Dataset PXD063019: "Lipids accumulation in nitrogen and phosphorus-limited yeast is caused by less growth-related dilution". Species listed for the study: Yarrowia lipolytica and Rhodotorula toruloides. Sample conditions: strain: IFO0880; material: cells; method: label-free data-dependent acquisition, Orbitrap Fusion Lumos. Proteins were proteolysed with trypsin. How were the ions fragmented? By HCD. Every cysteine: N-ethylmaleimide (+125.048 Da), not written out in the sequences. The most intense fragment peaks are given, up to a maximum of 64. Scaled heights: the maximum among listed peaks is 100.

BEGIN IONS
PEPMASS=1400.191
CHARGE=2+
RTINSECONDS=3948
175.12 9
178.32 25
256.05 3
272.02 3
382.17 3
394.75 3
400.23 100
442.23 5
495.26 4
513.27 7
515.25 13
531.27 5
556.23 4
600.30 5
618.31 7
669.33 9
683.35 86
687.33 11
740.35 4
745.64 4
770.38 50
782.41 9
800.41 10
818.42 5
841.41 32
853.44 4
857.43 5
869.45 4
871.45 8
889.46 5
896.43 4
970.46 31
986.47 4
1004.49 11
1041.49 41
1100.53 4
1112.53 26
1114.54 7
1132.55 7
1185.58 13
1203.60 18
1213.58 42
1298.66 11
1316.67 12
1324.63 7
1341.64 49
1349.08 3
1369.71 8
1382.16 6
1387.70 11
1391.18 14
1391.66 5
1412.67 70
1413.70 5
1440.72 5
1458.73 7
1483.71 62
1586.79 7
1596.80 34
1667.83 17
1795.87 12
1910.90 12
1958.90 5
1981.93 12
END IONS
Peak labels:
- y1, 175.12
- y3, 400.23
- y4, 515.25
- y6, 683.35
- y7, 770.38
- y8, 841.41
- y9, 970.46
- y10, 1041.49
- y11, 1112.53
- y12, 1213.58
- y13, 1341.64
- y14, 1412.67
- y15, 1483.71
- y16, 1596.80
- y17, 1667.83
- y18, 1795.87
- y19, 1910.90
- y20, 1981.93
- b6, 531.27
- b7, 618.31
- b9, 818.42
- b10, 889.46
- b11, 1004.49
- b12, 1132.55
- b13, 1203.60
- b14, 1316.67
- b15, 1387.70
- b16, 1458.73
- b17, 1586.79
- b5-H2O, 442.23
- b6-H2O, 513.27
- b7-H2O, 600.30
- b8-H2O, 687.33
- b9-H2O, 800.41
- b10-H2O, 871.45
- b11-H2O, 986.47
- b12-H2O, 1114.54
- b13-H2O, 1185.58
- b14-H2O, 1298.66
- b15-H2O, 1369.71
- b16-H2O, 1440.72
- parent-H2O++, 1391.18
- parent-NH3++, 1391.66
Match: LSSATASSLADQALAAQTAAEASPADPQR (confident, 99%)
Modifications: none | Theoretical neutral mass: 2798.3682 Da | Backbone bonds with an ion: 20 of 28 | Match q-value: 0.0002 | Order not fixed by the main ion series: L1-A6, S8-L9, P24-A25, P27-Q28